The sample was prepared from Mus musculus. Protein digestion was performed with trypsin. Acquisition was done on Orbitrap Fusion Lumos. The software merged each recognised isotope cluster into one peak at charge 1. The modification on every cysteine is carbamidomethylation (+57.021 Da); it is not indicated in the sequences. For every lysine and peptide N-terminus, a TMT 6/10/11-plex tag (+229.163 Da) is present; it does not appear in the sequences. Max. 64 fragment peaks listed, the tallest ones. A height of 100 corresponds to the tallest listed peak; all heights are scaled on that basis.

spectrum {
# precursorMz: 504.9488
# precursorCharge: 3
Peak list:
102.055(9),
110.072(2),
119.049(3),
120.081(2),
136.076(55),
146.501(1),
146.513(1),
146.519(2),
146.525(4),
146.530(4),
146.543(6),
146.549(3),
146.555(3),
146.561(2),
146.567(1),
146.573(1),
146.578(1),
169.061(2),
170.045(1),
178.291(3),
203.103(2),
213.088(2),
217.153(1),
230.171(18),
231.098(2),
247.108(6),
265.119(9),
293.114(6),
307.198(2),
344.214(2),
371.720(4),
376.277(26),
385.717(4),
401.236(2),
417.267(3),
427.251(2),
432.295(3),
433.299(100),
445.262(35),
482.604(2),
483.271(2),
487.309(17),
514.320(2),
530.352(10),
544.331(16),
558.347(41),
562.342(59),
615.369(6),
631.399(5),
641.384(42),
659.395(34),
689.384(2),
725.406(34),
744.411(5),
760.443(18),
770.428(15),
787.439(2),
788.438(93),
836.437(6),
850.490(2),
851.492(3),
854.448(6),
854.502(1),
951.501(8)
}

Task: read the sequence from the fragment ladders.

Precursor: m/z 504.9488; charge: 3+; neutral mass: 1511.825 Da.

y-ion ladder, read starting at the C-terminus, from H2O plus a proton (19.018):
y1 376.277: +357.259 = K(+229.16)
y2 433.299: +57.022 = G
y3 562.342: +129.043 = E
y4 725.406: +163.064 = Y
y5 854.448: +129.042 = possibly E
Difference between MH+ and the last y ion: 658.38 = an open gap

Series: b; read from: N-terminus; start: a proton (1.007):
b 344.214: +343.207 = possibly N, or G + G, after taking off the terminal +229.16
b 445.262: +101.048 = T
b 558.347: +113.085 = L/I
b 659.395: +101.048 = T
b 788.438: +129.043 = possibly E
b 951.501: +163.063 = Y
How far from the last b ion to MH+ minus water? 543.32 = a gap consistent with K(+229.16) + W

Putting the steps together: [gap 343.207]TLT[gap 129.043]YEGK. This is not a full sequence. I and L are not distinguished.

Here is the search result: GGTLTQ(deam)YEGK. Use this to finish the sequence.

343.207 Da is (tmt)-GG, whose residues add up to 343.206.
129.043 Da is Q(deam), whose residues add up to 129.043.
The peptide's calculated mass is 1511.824 Da.

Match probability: 99%
Fragment annotation: 376.28 -> y1 | 433.30 -> y2 | 217.15 -> y2++ | 562.34 -> y3 | 725.41 -> y4 | 854.45 -> y5 | 344.21 -> b2 | 445.26 -> b3 | 558.35 -> b4 | 659.40 -> b5 | 788.44 -> b6 | 951.50 -> b7 | 544.33 -> y3-H2O | 836.44 -> y5-H2O | 427.25 -> b3-H2O | 641.38 -> b5-H2O | 770.43 -> b6-H2O | 417.27 -> a3 | 530.35 -> a4 | 631.40 -> a5 | 760.44 -> a6 | 203.10 -> internal TQ(deam)-CO | 213.09 -> internal TQ(deam)-H2O | 231.10 -> internal TQ(deam) | 265.12 -> internal Q(deam)Y-CO | 293.11 -> internal Q(deam)Y | 102.06 -> imm(E) | 136.08 -> imm(Y) | 230.17 -> whole tag